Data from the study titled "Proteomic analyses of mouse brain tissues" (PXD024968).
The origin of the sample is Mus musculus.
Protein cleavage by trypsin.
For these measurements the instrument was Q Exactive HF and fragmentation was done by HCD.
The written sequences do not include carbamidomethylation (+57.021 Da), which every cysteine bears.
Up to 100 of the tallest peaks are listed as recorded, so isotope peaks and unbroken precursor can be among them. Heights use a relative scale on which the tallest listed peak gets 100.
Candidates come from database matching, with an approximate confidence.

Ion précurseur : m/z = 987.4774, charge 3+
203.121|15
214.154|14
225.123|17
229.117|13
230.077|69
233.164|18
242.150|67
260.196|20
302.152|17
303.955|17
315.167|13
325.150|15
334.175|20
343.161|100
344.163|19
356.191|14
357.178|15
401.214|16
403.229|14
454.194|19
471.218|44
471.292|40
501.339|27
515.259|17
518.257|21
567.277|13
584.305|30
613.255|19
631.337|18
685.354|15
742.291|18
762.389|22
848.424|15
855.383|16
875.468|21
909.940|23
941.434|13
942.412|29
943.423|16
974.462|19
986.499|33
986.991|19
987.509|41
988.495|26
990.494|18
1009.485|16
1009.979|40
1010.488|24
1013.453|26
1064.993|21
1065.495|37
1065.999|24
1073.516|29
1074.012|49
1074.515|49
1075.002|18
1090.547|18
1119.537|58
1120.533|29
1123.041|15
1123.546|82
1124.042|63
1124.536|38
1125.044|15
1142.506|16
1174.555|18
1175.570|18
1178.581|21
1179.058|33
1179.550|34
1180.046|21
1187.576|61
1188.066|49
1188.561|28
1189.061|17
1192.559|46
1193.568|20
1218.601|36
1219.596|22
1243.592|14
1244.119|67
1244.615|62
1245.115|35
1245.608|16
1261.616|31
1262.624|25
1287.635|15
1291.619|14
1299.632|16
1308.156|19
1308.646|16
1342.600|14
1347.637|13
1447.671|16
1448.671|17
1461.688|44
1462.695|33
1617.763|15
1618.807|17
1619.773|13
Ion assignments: 403.229 [y3 +VER], 518.257 [y4 +D], 1617.763 [y14], 1009.485 [y18^2], 1074.012 [y19^2 +E], 229.117 [b2 +DI], 685.354 [y6-H2O], 1013.453 [y9-NH3], 1064.993 [y19-H2O^2], 1065.495 [y19-NH3^2], 1065.999 [y19-NH3^2 iso1], 1074.515 [y19^2 iso1]
Proposed peptide: DIGQPTTTEAEVTTVQKMPS(+27.99)DKGDVER 0.15 / DIGQPTTTEAEVTT(+27.99)VQKMPSDKGDVER 0.10 / DIGQPTTTEAEVT(+27.99)TVQKMPSDKGDVER 0.05 / another sequence or form 0.70
Too few site-determining ions to place the modification firmly.
Measured neutral mass: 2959.410 Da